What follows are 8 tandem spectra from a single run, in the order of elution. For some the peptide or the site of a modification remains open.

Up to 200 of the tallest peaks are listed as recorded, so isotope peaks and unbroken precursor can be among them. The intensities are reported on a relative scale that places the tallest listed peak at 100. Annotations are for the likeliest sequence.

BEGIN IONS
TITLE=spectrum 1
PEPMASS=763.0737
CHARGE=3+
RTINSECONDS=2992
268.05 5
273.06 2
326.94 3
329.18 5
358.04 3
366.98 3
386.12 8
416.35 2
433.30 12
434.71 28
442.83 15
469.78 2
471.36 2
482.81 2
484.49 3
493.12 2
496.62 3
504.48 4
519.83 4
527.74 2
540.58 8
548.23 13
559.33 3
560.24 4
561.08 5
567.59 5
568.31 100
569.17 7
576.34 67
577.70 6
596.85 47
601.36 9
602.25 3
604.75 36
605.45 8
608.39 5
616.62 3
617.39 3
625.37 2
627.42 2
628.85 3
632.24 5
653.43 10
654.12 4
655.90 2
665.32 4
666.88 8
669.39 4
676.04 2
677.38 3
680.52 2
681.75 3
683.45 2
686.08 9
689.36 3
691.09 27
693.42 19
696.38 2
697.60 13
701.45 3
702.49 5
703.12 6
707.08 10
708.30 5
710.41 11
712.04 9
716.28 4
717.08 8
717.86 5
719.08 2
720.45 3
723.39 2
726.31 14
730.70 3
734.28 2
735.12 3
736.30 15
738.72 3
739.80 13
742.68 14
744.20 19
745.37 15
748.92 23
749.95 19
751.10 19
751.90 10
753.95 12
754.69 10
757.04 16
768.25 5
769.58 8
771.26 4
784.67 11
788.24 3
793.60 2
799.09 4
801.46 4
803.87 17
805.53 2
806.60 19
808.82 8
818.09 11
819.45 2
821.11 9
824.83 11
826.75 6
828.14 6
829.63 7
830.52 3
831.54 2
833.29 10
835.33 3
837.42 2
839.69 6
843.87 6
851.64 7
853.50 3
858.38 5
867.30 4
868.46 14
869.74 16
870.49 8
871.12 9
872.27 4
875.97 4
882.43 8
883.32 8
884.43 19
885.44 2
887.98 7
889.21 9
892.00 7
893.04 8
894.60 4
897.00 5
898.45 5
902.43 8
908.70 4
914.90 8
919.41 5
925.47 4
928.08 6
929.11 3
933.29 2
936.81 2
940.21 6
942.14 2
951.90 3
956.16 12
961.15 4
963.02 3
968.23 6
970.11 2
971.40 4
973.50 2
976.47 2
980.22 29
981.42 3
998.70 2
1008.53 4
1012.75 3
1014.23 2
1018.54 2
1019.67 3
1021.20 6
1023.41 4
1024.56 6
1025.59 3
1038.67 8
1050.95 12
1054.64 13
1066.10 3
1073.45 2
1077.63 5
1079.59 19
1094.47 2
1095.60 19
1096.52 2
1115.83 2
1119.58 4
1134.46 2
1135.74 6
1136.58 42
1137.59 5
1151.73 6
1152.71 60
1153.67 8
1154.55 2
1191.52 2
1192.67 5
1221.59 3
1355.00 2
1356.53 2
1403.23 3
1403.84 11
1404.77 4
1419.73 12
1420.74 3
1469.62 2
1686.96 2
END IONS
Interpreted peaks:
433.30: y2
504.48: y3
601.36: y4
868.46: y7
1038.67: y9
1135.74: y10
568.31: y10^2+
1192.67: y11
596.85: y11^2+
818.09: y16^2+
980.22: y20^2+
653.43: b5
853.50: b7
1024.56: b9
1095.60: b10
1152.71: b11
576.34: b11^2+
1419.73: b14
710.41: b14^2+
1686.96: b17
806.60: b16-H2O^2+
602.25: y4 isotope
1025.59: b9 isotope
1096.52: b10 isotope
1153.67: b11 isotope
1420.74: b14 isotope
Best match: [+229.1629]-VGPP[+15.9949]GP[+15.9949]SGNAGPP[+15.9949]GPP[+15.9949]GPAGK[+229.1629] [0.40]; or [+229.1629]-VGP[+15.9949]P[+15.9949]GPSGNAGPP[+15.9949]GPP[+15.9949]GPAGK[+229.1629] [0.20]; or other [0.40]

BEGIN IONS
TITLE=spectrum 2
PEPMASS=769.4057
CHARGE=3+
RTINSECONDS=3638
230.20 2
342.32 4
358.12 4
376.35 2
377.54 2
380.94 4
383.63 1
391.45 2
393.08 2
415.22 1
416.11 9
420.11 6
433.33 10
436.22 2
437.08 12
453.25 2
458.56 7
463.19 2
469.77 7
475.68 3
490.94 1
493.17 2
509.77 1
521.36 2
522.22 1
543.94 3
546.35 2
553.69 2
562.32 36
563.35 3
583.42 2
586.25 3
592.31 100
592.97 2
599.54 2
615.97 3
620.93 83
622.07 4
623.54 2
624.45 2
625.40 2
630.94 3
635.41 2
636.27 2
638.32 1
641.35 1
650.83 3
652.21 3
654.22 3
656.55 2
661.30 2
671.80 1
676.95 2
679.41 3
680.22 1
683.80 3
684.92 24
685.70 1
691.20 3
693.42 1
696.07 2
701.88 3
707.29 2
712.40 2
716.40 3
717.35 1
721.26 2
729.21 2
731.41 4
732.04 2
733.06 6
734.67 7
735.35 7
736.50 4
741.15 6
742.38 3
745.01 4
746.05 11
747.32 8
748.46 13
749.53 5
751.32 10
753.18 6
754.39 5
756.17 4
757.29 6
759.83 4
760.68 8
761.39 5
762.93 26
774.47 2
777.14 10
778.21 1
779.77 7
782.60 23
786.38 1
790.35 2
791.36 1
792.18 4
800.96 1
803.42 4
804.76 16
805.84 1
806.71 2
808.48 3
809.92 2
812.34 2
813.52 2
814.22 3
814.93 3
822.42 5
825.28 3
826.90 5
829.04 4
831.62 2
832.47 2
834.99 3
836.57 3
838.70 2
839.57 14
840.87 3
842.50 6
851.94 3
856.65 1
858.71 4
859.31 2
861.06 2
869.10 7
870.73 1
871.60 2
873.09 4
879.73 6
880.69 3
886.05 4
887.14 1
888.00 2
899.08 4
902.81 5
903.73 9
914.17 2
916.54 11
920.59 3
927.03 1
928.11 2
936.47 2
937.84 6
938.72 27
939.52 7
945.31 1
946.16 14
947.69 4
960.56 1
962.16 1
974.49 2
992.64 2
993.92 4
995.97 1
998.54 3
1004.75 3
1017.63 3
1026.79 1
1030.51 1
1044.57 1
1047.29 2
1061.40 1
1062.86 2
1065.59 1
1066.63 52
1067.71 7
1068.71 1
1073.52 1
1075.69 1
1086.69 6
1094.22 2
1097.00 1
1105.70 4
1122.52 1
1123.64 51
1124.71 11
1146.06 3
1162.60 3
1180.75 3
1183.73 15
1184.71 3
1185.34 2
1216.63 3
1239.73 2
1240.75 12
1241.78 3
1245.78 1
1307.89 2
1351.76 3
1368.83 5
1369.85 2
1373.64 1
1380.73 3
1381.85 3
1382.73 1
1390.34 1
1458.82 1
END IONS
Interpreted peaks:
433.33: y2
562.32: y3
748.46: y5
916.54: y7
1086.69: y9
1183.73: y10
592.31: y10^2+
1240.75: y11
620.93: y11^2+
1368.83: y12
684.92: y12^2+
762.93: y14^2+
946.16: y18^2+
416.11: b2
782.60: b6
839.57: b7
938.72: b8
1066.63: b9
1123.64: b10
563.35: y3 isotope
749.53: y5 isotope
1067.71: b9 isotope
1124.71: b10 isotope
1184.71: y10 isotope
1241.78: y11 isotope
1369.85: y12 isotope
Best match: [+229.1629]-GEP[+15.9949]GPVGVQGPP[+15.9949]GPAGEEGK[+229.1629] [0.70]; or other [0.30]

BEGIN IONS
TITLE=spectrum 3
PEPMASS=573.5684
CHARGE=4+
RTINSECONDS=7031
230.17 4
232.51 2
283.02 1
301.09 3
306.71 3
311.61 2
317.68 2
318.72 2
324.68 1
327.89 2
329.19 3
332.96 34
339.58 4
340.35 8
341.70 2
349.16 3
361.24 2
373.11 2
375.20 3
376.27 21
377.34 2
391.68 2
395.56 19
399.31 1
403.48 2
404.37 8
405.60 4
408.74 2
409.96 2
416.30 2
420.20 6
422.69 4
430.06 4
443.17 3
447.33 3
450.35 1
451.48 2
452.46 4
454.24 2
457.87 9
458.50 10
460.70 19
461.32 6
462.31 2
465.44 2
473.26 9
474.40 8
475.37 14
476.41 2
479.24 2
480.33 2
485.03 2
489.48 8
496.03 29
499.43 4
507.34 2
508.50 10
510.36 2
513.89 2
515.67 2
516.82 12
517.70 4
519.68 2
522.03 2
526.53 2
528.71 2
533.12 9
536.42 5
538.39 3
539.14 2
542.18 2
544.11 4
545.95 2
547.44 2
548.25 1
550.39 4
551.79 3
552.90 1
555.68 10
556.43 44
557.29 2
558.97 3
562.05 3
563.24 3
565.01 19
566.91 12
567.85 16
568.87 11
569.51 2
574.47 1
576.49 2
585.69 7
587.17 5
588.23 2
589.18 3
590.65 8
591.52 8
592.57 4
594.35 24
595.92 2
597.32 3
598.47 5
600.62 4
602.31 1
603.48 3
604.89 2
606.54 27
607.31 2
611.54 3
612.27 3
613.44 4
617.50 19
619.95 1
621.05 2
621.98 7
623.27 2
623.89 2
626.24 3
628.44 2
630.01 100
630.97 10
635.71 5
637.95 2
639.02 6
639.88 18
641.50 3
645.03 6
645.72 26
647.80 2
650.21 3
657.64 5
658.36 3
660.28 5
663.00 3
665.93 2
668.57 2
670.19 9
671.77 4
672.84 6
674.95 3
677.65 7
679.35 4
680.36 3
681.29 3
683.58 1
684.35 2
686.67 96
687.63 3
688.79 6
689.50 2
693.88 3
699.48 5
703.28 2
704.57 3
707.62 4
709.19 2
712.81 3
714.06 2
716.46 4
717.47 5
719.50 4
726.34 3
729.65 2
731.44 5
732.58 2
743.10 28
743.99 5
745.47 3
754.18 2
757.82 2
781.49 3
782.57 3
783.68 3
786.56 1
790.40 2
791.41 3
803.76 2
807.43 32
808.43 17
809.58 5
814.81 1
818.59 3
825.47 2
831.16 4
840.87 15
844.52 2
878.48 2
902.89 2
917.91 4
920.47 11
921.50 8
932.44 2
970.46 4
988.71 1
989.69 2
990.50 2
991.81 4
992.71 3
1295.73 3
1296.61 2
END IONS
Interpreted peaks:
376.27: y1
475.37: y2
556.43: y7^2+
630.01: y8^2+
686.67: y9^2+
743.10: y10^2+
496.03: y10^3+
361.24: b1
679.35: b4
807.43: b5
404.37: b5^2+
920.47: b6
590.65: b8^2+
1295.73: b9
840.87: b12^2+
606.54: b13^3+
508.50: b7-H2O^2+
594.35: a3
377.34: y1 isotope
476.41: y2 isotope
808.43: b5 isotope
921.50: b6 isotope
1296.61: b9 isotope
Best match: [+229.1629]-MFNGQLLFDRPMHVK[+229.1629] [0.99]
Protein: Heterogeneous nuclear ribonucleoprotein M (HNRNPM, P52272)
Protein positions: 263-277
Taxon: Homo sapiens
Peptide ends: one end was not made by the enzyme

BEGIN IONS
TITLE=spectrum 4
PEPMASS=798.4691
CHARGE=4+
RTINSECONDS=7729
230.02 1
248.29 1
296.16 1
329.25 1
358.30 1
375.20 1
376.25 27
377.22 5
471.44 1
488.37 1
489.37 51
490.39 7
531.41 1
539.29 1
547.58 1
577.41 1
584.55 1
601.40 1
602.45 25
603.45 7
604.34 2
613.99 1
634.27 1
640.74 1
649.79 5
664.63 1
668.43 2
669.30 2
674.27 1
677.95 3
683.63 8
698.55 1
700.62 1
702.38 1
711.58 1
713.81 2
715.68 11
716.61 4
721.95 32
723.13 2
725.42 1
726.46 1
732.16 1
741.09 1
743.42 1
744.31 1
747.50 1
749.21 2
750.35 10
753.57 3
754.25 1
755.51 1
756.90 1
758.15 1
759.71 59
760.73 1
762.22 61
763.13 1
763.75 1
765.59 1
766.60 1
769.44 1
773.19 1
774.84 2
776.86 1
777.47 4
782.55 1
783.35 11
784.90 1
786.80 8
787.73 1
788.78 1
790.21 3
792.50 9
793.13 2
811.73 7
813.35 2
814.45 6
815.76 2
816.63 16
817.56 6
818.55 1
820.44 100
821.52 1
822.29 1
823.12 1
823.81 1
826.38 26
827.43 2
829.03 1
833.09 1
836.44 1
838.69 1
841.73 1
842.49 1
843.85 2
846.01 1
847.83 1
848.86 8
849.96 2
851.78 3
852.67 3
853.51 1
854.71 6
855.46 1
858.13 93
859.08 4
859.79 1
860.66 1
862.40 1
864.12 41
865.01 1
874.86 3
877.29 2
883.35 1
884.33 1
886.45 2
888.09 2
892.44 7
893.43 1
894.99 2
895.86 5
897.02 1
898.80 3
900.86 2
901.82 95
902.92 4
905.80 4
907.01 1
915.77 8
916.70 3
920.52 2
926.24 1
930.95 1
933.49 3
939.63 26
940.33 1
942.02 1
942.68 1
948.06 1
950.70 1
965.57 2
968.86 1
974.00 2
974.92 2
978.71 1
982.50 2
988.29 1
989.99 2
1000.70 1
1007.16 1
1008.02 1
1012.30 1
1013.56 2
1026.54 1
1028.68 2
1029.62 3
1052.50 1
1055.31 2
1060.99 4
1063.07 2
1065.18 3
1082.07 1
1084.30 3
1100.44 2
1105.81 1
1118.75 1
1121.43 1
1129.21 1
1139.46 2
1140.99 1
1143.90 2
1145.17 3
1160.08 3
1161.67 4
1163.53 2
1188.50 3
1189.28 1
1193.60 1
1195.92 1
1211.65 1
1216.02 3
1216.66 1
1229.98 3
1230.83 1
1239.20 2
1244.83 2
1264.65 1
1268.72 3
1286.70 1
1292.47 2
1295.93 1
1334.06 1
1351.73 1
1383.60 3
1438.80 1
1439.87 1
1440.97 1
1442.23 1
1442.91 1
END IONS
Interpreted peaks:
376.25: y1
489.37: y2
602.45: y3
715.68: y4
816.63: y5
915.77: y6
1028.68: y7
1244.83: y9
792.50: b5
721.95: b18^3+
759.71: b19^3+
826.38: b21^3+
864.12: b22^3+
901.82: b23^3+
939.63: b24^3+
377.22: y1 isotope
490.39: y2 isotope
603.45: y3 isotope
716.61: y4 isotope
817.56: y5 isotope
916.70: y6 isotope
Best match: TK[+229.1629]LGYSPLHQAAQQGHTDIVTLLLK[+229.1629] [0.90]
Protein: Ankyrin-1 (ANK1, P16157)
Protein positions: 731-755
Taxon: Homo sapiens

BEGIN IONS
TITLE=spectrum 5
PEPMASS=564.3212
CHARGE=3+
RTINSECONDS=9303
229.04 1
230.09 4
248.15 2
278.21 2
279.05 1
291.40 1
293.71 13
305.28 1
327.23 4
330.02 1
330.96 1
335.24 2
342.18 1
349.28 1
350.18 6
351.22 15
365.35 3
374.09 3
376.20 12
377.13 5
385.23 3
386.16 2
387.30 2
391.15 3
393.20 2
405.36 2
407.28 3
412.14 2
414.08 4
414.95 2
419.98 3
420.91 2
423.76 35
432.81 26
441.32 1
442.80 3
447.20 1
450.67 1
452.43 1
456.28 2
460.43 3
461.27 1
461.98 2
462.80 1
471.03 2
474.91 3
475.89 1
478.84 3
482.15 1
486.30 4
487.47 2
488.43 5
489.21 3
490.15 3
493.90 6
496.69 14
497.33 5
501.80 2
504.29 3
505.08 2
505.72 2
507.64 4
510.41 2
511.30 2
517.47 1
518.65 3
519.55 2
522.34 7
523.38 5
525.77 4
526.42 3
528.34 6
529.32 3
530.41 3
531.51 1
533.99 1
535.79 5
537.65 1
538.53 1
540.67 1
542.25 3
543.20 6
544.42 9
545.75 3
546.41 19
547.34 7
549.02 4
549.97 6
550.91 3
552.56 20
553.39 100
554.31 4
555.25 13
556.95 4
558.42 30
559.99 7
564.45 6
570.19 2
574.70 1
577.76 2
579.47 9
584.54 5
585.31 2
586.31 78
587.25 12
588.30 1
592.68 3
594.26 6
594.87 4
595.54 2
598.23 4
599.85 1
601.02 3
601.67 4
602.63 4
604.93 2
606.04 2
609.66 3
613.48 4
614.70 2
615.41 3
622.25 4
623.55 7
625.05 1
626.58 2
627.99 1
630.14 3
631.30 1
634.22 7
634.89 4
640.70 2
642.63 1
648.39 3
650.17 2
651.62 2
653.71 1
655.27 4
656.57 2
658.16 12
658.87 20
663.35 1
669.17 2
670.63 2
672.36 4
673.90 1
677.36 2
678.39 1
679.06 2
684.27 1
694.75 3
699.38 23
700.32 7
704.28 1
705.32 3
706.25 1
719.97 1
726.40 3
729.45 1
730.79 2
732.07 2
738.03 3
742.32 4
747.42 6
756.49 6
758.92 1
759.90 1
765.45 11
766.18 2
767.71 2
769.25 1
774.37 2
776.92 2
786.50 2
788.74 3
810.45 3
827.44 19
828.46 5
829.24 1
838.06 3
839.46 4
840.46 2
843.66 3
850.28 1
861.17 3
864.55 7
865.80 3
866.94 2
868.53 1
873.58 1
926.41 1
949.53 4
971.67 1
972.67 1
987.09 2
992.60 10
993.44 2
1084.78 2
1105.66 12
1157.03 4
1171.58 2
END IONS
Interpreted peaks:
586.31: y4
293.71: y4^2+
699.38: y5
827.44: y6
658.16: y11^2+
765.45: b5
864.55: b6
432.81: b6^2+
992.60: b7
496.69: b7^2+
1105.66: b8
553.39: b8^2+
423.76: b6-H2O^2+
544.42: b8-H2O^2+
587.25: y4 isotope
700.32: y5 isotope
828.46: y6 isotope
993.44: b7 isotope
Best match: [+229.1629]-FLSTSVQLPWQR [0.99]
Protein: Utrophin (UTRN, P46939)
Protein positions: 2809-2820
Taxon: Homo sapiens
Peptide ends: one end was not made by the enzyme

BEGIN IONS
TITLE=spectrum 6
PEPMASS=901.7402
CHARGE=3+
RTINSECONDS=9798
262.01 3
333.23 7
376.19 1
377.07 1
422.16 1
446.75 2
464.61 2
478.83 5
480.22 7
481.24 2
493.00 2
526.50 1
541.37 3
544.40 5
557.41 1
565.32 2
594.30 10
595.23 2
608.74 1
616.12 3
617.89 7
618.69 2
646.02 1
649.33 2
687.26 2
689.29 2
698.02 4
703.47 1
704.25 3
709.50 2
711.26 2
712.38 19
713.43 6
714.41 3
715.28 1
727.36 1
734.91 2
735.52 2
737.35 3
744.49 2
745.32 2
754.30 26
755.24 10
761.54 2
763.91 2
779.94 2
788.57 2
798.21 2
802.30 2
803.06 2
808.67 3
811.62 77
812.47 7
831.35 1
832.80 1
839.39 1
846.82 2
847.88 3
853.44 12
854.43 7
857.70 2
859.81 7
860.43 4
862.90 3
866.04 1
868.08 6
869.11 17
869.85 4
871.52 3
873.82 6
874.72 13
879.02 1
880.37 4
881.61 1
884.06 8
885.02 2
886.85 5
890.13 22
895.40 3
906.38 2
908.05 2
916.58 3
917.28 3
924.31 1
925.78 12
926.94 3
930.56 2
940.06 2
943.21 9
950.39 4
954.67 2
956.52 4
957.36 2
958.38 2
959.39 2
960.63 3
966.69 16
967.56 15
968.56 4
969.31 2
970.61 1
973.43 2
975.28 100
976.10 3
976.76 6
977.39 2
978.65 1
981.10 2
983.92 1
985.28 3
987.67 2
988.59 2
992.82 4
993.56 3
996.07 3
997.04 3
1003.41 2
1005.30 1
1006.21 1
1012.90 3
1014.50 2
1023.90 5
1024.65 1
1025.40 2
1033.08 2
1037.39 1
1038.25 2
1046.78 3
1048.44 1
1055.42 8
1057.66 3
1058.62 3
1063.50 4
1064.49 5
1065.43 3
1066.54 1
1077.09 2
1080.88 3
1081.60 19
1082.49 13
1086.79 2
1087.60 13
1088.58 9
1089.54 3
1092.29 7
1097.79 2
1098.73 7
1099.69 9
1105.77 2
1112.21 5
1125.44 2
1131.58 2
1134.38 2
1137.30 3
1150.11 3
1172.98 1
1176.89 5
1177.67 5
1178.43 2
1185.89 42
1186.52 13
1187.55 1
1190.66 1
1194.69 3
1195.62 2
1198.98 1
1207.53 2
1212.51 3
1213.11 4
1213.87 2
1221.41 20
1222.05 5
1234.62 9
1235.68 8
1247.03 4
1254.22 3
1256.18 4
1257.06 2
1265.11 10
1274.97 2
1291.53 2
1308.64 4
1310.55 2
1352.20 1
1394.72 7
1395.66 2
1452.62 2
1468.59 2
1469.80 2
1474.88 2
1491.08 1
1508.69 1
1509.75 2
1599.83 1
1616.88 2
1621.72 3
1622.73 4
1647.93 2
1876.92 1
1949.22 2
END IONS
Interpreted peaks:
333.23: y3
480.22: y4
594.30: y5
754.30: y6
853.44: y7
1081.60: y9
1194.69: y10
1616.88: y13
874.72: y14^2+
565.32: b3
712.38: b4
956.52: b6
1087.60: b7
1234.62: b8
1394.72: b9
1622.73: b11
811.62: b11^2+
869.11: b12^2+
925.78: b13^2+
975.28: b14^2+
1055.42: b15^2+
1185.89: b17^2+
1221.41: b18^2+
1265.11: b19^2+
737.35: y6-NH3
1063.50: y9-H2O
1064.49: y9-NH3
966.69: b14-H2O^2+
481.24: y4 isotope
595.23: y5 isotope
713.43: b4 isotope
755.24: y6 isotope
854.43: y7 isotope
957.36: b6 isotope
1065.43: y9-NH3 isotope
1082.49: y9 isotope
1088.58: b7 isotope
1195.62: y10 isotope
1235.68: b8 isotope
1395.66: b9 isotope
Best match: [+229.1629]-FSTM[+15.9949]PFMFC[+57.0215]N[+0.9840]INNVC[+57.0215]NFASR [0.80]; or [+229.1629]-FSTM[+15.9949]PFMFC[+57.0215]NIN[+0.9840]NVC[+57.0215]NFASR [0.10]
Protein: Collagen alpha-5(IV) chain (COL4A5, P29400)
Protein positions: 1513-1532
Taxon: Homo sapiens

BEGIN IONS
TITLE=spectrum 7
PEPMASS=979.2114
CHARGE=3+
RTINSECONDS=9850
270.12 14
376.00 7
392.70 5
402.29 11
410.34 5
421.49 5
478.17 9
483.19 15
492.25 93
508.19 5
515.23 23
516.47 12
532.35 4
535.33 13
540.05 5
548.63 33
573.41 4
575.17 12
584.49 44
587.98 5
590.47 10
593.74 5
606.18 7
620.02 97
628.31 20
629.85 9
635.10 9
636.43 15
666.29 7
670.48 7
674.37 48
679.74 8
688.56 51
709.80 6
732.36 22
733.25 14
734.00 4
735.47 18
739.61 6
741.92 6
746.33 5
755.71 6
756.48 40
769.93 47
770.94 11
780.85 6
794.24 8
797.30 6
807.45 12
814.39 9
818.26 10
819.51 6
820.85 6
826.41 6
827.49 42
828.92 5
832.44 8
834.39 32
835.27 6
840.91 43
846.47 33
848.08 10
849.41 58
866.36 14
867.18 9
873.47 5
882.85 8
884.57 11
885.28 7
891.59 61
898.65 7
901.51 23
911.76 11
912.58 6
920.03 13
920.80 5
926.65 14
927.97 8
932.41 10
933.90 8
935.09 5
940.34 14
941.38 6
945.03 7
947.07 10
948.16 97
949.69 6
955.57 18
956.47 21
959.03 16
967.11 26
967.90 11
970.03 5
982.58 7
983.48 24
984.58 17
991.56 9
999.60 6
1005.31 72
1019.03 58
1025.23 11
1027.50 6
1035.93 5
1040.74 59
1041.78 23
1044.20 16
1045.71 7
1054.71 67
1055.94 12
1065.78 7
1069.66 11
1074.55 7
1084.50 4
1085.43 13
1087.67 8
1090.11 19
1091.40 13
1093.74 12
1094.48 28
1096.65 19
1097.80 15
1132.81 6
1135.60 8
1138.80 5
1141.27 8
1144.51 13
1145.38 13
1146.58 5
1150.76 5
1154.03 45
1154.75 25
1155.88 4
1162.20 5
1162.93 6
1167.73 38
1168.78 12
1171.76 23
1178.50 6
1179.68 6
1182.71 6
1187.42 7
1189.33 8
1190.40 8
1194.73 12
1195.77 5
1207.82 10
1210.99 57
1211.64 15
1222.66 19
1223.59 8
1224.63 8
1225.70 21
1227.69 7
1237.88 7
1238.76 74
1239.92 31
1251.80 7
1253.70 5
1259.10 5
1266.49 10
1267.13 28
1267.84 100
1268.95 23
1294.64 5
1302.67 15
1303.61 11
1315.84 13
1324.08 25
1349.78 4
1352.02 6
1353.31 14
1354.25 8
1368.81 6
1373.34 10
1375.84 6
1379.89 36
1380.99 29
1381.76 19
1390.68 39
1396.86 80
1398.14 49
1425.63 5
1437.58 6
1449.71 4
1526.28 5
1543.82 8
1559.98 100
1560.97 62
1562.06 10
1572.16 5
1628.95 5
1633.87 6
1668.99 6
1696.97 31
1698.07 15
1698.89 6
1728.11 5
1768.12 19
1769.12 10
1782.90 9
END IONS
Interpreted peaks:
402.29: y3
515.23: y4
628.31: y5
756.48: y6
827.49: y7
926.65: y8
1040.74: y9
1267.84: y11
1396.86: y12
1559.98: y13
1696.97: y14
849.41: y14^2+
1768.12: y15
884.57: y15^2+
920.03: y16^2+
1302.67: y23^2+
535.33: b3
636.43: b4
846.47: b6
983.48: b7
492.25: b7^2+
1096.65: b8
1167.73: b9
584.49: b9^2+
1238.76: b10
620.02: b10^2+
1375.84: b11
688.56: b11^2+
834.39: b13^2+
891.59: b14^2+
948.16: b15^2+
1005.31: b16^2+
1054.71: b17^2+
1090.11: b18^2+
1210.99: b20^2+
1267.13: b21^2+
1324.08: b22^2+
769.93: b12^2+ or b19^3+
1154.03: b19^2+ or y10
984.58: b7 isotope
1041.78: y9 isotope
1097.80: b8 isotope
1168.78: b9 isotope
1239.92: b10 isotope
1268.95: y11 isotope
1560.97: y13 isotope
1698.07: y14 isotope
1769.12: y15 isotope
Best match: [+229.1629]-TGFTPLHIAAHYENLNVAQLLLNR at M+1 [0.99]
Protein: Ankyrin-1 (ANK1, P16157)
Protein positions: 205-228
Taxon: Homo sapiens

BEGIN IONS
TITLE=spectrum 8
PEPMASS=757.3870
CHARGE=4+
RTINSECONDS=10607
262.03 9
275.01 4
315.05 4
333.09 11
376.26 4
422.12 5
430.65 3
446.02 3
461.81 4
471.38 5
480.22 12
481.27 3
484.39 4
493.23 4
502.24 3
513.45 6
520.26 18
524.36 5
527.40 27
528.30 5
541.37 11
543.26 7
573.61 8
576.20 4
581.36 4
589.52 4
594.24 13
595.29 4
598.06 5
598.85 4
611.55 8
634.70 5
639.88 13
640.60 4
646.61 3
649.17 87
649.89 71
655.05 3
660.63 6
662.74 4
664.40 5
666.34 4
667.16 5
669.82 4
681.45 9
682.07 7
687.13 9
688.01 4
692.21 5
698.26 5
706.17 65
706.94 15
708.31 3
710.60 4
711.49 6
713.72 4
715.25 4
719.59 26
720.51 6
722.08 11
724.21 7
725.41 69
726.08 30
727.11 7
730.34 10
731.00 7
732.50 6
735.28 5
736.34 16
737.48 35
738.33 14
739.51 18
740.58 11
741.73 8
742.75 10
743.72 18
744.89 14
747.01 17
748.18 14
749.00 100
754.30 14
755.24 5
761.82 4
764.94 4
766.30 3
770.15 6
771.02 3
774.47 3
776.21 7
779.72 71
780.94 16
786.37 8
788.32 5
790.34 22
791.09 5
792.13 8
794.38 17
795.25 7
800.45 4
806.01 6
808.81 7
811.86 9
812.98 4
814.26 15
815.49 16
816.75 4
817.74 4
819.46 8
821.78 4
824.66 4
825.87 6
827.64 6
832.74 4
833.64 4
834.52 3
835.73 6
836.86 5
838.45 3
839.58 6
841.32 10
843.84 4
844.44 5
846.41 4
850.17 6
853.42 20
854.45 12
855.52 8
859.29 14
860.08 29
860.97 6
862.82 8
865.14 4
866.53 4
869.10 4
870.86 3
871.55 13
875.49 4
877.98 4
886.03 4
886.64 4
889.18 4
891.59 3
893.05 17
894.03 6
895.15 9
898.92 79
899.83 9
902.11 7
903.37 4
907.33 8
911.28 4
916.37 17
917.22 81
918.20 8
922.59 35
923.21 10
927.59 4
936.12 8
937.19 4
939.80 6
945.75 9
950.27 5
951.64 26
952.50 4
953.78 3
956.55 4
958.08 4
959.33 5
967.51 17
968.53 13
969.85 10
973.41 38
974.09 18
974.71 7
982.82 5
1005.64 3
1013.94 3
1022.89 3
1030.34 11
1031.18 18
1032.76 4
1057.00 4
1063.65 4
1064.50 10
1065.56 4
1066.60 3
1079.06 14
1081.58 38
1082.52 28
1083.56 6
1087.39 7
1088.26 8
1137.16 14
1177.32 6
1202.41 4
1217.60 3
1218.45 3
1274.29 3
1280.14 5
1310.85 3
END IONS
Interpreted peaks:
262.03: y2
333.09: y3
480.22: y4
594.24: y5
754.30: y6
853.42: y7
967.51: y8
1081.58: y9
541.37: y9^2+
922.59: b4
527.40: b5^2+
706.17: b8^2+
779.72: b9^2+
916.37: b11^2+
973.41: b12^2+
1030.34: b13^2+
736.34: y6-H2O
1064.50: y9-NH3
481.27: y4 isotope
595.29: y5 isotope
755.24: y6 isotope
854.45: y7 isotope
968.53: y8 isotope
1065.56: y9-NH3 isotope
1082.52: y9 isotope
Best match: [+229.1629]-K[+229.1629]FSTMPFLFC[+57.0215]NINNVC[+57.0215]NFASR at M+1 [0.45]; or [+229.1629]-K[+229.1629]FSTMPFLFC[+57.0215]N[+0.9840]INNVC[+57.0215]NFASR [0.30]; or other [0.25]

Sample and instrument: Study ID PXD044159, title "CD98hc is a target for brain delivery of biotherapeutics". The origin of the sample is Homo sapiens. Proteins were cut into peptides with trypsin. Note that the data were acquired on Orbitrap Fusion with CID fragmentation. Low-resolution MS/MS; allow 0.5 m/z on fragment masses.